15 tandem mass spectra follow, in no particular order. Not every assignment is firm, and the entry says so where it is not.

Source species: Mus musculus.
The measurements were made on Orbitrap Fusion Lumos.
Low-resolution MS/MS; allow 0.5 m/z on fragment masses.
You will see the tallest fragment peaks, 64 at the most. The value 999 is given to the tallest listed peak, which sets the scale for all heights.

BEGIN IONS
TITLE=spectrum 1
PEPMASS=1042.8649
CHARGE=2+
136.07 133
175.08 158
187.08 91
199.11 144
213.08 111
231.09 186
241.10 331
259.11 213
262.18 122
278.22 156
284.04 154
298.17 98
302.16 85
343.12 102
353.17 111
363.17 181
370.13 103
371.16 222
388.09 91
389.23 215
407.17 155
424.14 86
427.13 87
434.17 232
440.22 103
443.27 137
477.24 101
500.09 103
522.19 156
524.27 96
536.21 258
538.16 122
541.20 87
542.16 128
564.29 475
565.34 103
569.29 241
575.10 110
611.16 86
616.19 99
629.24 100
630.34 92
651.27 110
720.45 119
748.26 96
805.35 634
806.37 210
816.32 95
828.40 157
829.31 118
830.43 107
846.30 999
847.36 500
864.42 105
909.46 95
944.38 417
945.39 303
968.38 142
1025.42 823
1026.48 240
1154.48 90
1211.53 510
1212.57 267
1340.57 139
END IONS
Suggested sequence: EEEGDSEGEGYGS[+79.9663]DSNTSR
Conf.: 95%
Alternative assignments: EEEGDSEGEGYGSDS[+79.9663]NTSR (5%)
Fragment ions, assuming the first: Imm-Y 136.07, y1 175.08, a2 231.09, b2-18 241.10, b2 259.11, y2 262.18, y3 363.17, b3-18 370.13, b3 388.09, b4-18 427.13, y4 477.24, b5-18 542.16, y5 564.29, y5+i 565.34, b6-18 629.24, a7 or y7-98 748.26, y8-98 805.35, y8-98+i 806.37, y7 846.30, y7+i 847.36, b9-18 944.38, b9-18+i 945.39, y9-98 968.38, y10-98 1025.42, y10-98+i 1026.48, y11-98 1154.48, y12-98 1211.53, y12-98+i 1212.57, y13-98 1340.57

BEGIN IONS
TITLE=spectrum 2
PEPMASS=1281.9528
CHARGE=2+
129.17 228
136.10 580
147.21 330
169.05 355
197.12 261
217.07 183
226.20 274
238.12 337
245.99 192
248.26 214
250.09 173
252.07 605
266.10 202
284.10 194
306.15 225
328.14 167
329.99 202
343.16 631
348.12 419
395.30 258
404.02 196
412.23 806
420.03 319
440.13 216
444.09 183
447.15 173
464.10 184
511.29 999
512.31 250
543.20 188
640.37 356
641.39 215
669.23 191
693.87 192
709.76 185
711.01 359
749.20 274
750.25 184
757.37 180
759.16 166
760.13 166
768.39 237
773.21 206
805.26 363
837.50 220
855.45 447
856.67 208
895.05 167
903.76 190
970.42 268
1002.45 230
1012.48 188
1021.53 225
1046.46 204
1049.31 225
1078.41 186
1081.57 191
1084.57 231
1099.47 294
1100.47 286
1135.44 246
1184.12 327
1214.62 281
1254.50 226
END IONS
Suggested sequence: EESEDDQNHS[+79.9663]DEDNTEVS[+79.9663]PVK
Conf.: 85%
Alternative assignments: EES[+79.9663]EDDQNHSDEDNTEVS[+79.9663]PVK (10%)
Fragment ions, assuming the first: y1-18 129.17, y1 147.21, y2 245.99, b3-18 328.14, y3 343.16, y4-98 412.23, a4 447.15, y5-98 511.29, y5-98+i 512.31, y6-98 640.37, a7 805.26, y8-98 855.45, y9-98 970.42, b9 1084.57, y10-98 1099.47, y11-98 1214.62

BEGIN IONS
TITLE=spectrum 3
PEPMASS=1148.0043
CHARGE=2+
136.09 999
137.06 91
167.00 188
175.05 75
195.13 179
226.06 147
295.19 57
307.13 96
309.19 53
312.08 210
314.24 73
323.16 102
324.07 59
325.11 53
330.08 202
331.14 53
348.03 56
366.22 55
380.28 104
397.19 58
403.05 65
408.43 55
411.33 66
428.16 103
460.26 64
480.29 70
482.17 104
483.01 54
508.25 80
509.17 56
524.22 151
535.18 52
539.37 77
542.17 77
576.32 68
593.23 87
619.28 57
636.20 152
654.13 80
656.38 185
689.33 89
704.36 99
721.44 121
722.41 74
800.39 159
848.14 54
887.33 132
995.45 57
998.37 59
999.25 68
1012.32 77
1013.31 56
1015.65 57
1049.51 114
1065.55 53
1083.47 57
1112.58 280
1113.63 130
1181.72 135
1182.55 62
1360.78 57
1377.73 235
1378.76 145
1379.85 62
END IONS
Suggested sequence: LS[+79.9663]PQGQQPVS[+79.9663]PQSGSPQQQR at M+1
Conf.: 99%
Fragment ions: y1 175.05, b4-98 408.43, a5 535.18, b6-98 593.23, y5 656.38, y13-98(2+) 689.33, b7-98 721.44, b7-98+i 722.41, y7 800.39, y8 887.33, y10 1112.58, y10+i 1113.63, y11-98 or b11-98 1181.72, y12-18 1360.78, y13-98 1377.73

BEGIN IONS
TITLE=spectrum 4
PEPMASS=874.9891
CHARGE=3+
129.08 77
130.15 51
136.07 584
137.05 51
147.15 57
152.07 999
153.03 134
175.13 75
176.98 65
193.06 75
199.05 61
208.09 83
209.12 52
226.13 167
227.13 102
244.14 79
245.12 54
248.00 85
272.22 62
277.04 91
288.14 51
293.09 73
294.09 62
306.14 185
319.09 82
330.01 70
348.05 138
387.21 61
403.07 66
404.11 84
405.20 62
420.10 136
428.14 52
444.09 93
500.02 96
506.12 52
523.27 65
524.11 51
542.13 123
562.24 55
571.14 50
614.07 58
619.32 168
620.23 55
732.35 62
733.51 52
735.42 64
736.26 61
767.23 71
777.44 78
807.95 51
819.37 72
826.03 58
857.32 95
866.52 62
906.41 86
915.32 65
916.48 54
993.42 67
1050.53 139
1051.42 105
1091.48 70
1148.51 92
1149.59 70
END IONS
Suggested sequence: unknown

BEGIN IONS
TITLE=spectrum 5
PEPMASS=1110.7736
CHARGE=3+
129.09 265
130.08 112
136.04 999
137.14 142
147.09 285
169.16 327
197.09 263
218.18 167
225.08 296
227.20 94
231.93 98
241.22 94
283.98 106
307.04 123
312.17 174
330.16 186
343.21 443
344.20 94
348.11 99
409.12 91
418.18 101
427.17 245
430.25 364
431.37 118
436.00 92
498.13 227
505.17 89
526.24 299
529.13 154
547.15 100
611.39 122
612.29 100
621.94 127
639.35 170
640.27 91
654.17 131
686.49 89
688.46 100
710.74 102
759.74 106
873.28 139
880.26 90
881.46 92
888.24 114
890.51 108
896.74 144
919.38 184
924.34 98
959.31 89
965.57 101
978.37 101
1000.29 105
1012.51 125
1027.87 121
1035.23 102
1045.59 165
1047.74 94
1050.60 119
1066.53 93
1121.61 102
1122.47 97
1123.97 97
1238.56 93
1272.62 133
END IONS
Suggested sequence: none found

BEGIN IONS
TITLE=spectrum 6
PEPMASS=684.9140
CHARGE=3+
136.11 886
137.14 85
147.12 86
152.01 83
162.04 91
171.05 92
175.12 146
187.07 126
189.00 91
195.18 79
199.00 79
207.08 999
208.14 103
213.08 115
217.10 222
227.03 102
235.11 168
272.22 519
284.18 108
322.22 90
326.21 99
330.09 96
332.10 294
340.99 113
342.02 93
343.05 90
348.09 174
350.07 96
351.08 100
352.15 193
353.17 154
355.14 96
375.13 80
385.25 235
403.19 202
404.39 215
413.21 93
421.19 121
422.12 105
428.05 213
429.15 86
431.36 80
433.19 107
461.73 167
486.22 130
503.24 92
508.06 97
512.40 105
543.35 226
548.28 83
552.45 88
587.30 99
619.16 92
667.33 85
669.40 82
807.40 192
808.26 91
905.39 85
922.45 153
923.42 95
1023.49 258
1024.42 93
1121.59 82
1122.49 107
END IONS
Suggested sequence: SFSEDAVT[+79.9663]DSS[+79.9663]GS[+79.9663]GTLPR
Conf.: 35%
Alternative assignments: SFSEDAVT[+79.9663]DS[+79.9663]SGS[+79.9663]GTLPR (30%); SFSEDAVTDS[+79.9663]S[+79.9663]GS[+79.9663]GTLPR (10%); SFSEDAVT[+79.9663]DS[+79.9663]S[+79.9663]GSGTLPR (10%)
Fragment ions, assuming the first: y1 175.12, a2 207.08, b2-18 217.10, b2 235.11, y2 272.22, b3 322.22, y7-18(2+) 375.13, y3 385.25, b4-18 433.19, y4 486.22, y5 543.35, y7-98 669.40

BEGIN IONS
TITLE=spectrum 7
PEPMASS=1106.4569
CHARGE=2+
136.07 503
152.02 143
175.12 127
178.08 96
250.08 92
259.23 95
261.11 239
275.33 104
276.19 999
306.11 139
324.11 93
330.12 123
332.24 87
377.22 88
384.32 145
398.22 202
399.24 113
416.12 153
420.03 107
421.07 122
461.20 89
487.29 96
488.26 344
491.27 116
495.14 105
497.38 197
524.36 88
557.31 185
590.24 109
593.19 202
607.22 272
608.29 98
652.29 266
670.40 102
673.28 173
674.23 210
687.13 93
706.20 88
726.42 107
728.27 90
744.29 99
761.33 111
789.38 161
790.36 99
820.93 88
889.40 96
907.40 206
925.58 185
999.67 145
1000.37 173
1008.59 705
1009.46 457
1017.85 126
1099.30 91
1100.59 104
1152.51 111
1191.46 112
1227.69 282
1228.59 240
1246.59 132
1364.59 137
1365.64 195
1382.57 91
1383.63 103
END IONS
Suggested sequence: none found

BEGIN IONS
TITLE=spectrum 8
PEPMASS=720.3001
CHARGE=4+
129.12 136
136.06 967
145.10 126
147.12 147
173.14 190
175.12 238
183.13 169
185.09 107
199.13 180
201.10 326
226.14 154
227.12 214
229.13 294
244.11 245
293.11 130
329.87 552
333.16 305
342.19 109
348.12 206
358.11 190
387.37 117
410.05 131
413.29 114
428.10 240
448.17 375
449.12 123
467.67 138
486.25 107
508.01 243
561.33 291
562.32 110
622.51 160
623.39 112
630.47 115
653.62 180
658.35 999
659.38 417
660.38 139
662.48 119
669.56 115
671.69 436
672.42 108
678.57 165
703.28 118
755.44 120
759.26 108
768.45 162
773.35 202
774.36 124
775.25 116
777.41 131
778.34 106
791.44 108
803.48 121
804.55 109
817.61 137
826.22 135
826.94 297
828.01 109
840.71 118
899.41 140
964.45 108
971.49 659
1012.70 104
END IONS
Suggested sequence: TAAPS[+79.9663]PDRRDS[+79.9663]AS[+79.9663]PGAASGLDPLDSAR
Conf.: 70%
Alternative assignments: TAAPS[+79.9663]PDRRDSAS[+79.9663]PGAAS[+79.9663]GLDPLDSAR (20%); TAAPSPDRRDS[+79.9663]AS[+79.9663]PGAAS[+79.9663]GLDPLDSAR (5%)
Fragment ions, assuming the first: a2 145.10, b2 173.14, y1 175.12, b3-18 226.14, y2-17 229.13, b3 244.11, y6(2+) 329.87, y3 333.16, y7(2+) 387.37, y4 448.17, y4+i 449.12, y5 561.33, y5+i 562.32, y6 658.35, y6+i 659.38, y7 773.35, y7+i 774.36

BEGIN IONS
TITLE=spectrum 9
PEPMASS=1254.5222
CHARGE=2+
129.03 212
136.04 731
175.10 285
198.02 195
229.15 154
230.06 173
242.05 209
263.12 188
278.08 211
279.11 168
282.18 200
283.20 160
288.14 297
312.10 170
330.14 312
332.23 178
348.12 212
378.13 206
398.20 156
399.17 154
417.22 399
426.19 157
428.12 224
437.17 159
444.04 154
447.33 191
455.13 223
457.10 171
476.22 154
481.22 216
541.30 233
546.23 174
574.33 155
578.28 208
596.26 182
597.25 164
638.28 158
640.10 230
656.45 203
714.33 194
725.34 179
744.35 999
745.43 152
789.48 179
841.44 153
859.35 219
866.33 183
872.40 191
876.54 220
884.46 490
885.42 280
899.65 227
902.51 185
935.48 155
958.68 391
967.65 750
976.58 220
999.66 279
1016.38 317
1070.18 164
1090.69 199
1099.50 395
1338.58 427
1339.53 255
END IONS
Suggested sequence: S[+79.9663]KT[+79.9663]PPSNLSPIEDAS[+79.9663]PTEELR
Conf.: 75%
Alternative assignments: S[+79.9663]KTPPSNLS[+79.9663]PIEDAS[+79.9663]PTEELR (5%); another sequence or form (20%)
Fragment ions, assuming the first: y1 175.10, b2-98 198.02, b2-18 278.08, y2 288.14, y3 417.22, b4-98 476.22, y4 546.23, y6 744.35, y6+i 745.43, b7 872.40, y8-98 884.46, y8-98+i 885.42, y18-98(2+) 967.65, y18(2+) 1016.38, y12-98 1338.58, y11 1339.53

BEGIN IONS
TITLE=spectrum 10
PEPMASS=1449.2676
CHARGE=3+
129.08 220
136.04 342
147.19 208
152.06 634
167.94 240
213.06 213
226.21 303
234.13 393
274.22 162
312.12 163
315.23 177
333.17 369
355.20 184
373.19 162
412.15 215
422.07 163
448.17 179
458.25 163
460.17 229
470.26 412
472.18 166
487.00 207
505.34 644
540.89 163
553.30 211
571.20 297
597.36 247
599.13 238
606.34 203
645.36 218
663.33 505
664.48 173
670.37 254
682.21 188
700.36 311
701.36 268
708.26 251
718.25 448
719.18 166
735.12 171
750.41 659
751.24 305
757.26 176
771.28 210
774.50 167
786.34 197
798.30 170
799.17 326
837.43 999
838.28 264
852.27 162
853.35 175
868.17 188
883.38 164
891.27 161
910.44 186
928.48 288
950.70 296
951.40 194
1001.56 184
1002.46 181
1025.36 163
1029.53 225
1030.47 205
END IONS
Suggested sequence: unknown

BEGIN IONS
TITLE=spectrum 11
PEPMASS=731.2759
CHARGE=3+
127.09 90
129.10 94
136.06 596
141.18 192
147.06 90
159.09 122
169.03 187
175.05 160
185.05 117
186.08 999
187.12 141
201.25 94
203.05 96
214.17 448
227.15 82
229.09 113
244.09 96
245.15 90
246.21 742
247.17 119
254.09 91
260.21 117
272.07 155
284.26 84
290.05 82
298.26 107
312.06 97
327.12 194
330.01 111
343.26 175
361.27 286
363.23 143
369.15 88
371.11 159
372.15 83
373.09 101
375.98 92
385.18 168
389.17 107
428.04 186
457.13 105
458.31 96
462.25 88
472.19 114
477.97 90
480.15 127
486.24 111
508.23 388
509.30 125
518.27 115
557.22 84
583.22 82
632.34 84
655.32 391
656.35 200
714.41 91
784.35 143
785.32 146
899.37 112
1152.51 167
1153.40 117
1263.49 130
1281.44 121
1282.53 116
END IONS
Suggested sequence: NVLS[+79.9663]DS[+79.9663]VESSDDEFFDAR
Conf.: 25%
Alternative assignments: NVLSDS[+79.9663]VESS[+79.9663]DDEFFDAR (15%); NVLSDS[+79.9663]VES[+79.9663]SDDEFFDAR (15%); NVLS[+79.9663]DSVESS[+79.9663]DDEFFDAR (15%); another sequence or form (30%)
Fragment ions, assuming the first: y1 175.05, a2 186.08, b2 214.17, y2-17 229.09, y2 246.21, b3 327.12, y3-18 343.26, y3 361.27, y4 508.23, y4+i 509.30, y5 655.32, y5+i 656.35, y6 784.35, y7 899.37

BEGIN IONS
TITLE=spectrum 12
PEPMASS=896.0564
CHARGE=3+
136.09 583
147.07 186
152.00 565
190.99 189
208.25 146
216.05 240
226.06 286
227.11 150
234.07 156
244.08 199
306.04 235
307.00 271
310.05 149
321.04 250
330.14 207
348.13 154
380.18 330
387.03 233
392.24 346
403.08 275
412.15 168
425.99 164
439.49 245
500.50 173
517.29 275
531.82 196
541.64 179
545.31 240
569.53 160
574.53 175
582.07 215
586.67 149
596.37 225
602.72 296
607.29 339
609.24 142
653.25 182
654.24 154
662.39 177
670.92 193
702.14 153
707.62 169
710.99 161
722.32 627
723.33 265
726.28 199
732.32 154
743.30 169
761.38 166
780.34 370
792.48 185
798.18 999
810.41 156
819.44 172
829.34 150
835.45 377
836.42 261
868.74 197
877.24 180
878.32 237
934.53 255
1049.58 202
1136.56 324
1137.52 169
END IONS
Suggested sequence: no confident match

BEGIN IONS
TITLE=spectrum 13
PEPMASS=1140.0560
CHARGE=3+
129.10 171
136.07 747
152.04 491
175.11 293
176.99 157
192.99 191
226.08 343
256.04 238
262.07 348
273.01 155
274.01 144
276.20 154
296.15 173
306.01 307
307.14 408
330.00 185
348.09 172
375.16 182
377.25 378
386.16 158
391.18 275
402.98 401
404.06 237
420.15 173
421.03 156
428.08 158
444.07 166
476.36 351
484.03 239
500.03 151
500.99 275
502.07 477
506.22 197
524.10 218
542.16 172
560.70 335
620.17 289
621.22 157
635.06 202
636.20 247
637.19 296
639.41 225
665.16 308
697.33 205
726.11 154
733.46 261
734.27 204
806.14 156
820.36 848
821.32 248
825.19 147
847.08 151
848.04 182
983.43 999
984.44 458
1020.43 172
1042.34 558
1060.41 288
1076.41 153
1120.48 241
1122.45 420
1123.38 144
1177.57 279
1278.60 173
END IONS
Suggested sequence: GTDTES[+79.9663]S[+79.9663]GEEKDS[+79.9663]DSMEDTGHYSINDESR
Conf.: 25%
Alternative assignments: GTDTES[+79.9663]SGEEKDS[+79.9663]DS[+79.9663]MEDTGHYSINDESR (20%); GTDTES[+79.9663]S[+79.9663]GEEKDSDS[+79.9663]MEDTGHYSINDESR (20%); GTDTESS[+79.9663]GEEKDS[+79.9663]DS[+79.9663]MEDTGHYSINDESR (20%); another sequence or form (15%)
Fragment ions, assuming the first: Imm-Y 136.07, y1 175.11, b3-18 256.04, y2 262.07, b4 375.16, y3 391.18, y4 506.22, y9(2+) 560.70, y5 620.17, y12(2+) 697.33, b13-98(2+) or y6 733.46, y7 820.36, y7+i 821.32, y8 983.43, y8+i 984.44, y18-98(2+) or b27-98(3+) 1020.43, y18-18(2+) 1060.41, y9 1120.48, y10 1177.57, y11 1278.60

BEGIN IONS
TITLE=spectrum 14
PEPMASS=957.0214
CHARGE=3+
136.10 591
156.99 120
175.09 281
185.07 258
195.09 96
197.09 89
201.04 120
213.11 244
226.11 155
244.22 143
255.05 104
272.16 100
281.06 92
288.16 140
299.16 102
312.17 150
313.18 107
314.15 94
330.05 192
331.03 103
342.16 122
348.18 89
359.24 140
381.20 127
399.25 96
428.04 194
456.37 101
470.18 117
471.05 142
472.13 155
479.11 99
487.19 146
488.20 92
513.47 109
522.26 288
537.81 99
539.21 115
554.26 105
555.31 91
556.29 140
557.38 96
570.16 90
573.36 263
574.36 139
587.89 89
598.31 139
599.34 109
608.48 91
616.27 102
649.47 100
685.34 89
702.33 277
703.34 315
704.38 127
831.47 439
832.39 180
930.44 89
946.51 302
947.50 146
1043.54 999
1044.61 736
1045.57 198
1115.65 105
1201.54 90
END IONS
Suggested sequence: SS[+79.9663]SNESFS[+79.9663]SNQS[+79.9663]ADSAPDEETLALR
Conf.: 15%
Alternative assignments: SS[+79.9663]SNESFSS[+79.9663]NQS[+79.9663]ADSAPDEETLALR (10%); S[+79.9663]SSNESFS[+79.9663]SNQS[+79.9663]ADSAPDEETLALR (10%); S[+79.9663]SSNESFSS[+79.9663]NQS[+79.9663]ADSAPDEETLALR (5%); another sequence or form (60%)
Fragment ions, assuming the first: y1 175.09, b2 255.05, y2 288.16, b3 or y3-17 342.16, y3 359.24, b5-98 487.19, y9(2+) 522.26, y5 573.36, y6-17 or y13-18(2+) 685.34, y6 702.33, y7 831.47, y7+i 832.39, y8 946.51, y8+i 947.50, y9 1043.54, y9+i 1044.61, y11 1201.54

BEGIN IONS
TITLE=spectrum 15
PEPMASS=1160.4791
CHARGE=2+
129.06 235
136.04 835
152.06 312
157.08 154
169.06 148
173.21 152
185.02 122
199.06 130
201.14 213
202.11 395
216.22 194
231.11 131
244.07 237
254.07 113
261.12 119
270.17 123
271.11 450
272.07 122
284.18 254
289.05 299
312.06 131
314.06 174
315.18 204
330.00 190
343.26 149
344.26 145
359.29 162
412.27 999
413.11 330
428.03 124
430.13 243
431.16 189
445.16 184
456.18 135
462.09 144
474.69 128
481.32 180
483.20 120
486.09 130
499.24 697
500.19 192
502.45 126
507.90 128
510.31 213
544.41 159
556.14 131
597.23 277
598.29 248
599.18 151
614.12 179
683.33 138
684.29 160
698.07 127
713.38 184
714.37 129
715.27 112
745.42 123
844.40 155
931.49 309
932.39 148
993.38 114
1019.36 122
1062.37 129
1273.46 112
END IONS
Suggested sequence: none found